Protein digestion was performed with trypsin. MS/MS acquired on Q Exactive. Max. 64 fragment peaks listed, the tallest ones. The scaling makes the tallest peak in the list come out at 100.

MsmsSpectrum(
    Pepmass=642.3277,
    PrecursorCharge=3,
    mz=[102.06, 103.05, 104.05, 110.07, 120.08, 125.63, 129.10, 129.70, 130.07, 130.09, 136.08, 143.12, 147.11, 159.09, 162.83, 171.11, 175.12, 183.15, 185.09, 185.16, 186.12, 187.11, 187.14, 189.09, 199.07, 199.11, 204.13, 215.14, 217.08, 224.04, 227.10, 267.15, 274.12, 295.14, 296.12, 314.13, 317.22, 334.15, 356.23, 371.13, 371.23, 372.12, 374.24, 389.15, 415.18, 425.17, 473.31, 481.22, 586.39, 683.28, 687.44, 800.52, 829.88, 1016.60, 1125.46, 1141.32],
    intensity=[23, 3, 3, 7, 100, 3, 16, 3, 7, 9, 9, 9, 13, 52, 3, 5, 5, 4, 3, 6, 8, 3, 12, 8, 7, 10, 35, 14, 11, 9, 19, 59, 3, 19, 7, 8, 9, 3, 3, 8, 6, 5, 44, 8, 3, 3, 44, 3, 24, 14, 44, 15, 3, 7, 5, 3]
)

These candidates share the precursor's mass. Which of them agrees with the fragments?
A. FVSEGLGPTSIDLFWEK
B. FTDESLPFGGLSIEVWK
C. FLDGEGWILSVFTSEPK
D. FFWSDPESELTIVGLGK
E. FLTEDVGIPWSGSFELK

D. Looking at matched b and y ions, we get 1 for A, 1 for B, 2 for C, 13 for D and 1 for E.

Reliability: 0.99
Identified fragments: 102.06 (imm E), 120.08 (imm F), 129.10 (y1-H2O), 130.09 (y1-NH3), 143.12 (internal GL-CO), 147.11 (y1), 159.09 (imm W), 171.11 (internal GL), 186.12 (y2-H2O), 187.11 (y2-NH3), 187.14 (internal LT-CO), 189.09 (internal ES-CO), 199.07 (internal ES-H2O), 199.11 (internal PE-CO), 204.13 (y2), 215.14 (internal LT), 217.08 (internal ES), 227.10 (internal PE), 267.15 (a2), 274.12 (internal WS), 295.14 (b2), 314.13 (internal PES), 317.22 (y3), 334.15 (internal FW), 356.23 (y4-H2O), 371.13 (internal WSD-H2O), 371.23 (internal TIVG), 374.24 (y4), 389.15 (internal WSD), 473.31 (y5), 481.22 (b3), 586.39 (y6), 683.28 (b5), 687.44 (y7), 800.52 (y8), 1016.60 (y10), 1125.46 (b9)